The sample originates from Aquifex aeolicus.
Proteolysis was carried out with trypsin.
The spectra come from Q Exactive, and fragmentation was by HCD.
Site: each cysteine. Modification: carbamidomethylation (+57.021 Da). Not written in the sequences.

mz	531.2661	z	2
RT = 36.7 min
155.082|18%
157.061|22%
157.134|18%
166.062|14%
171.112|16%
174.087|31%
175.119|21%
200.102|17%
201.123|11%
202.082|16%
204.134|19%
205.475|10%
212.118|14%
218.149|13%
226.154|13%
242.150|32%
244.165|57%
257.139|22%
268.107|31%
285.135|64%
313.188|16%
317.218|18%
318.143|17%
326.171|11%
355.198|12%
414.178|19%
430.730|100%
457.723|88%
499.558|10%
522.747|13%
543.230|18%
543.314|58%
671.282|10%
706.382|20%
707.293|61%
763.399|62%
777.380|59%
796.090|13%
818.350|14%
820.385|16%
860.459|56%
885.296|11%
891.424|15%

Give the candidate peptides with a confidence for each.
NSPGYPEVAK, very strong, 99%

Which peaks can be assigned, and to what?
- 174.087: a2
- 201.123: y2-17
- 202.082: b2
- 218.149: y2
- 317.218: y3
- 318.143: PGY internal
- 326.171: PEV internal
- 430.730: y8^2
- 522.747: precursor-17^2
- 543.314: y5
- 706.382: y6
- 763.399: y7
- 860.459: y8

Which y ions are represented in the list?
y2, y3, y5, y6, y7 and y8.

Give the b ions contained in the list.
b2.

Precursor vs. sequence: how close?
Calculated m/z: 531.2667; error: -1.2 ppm.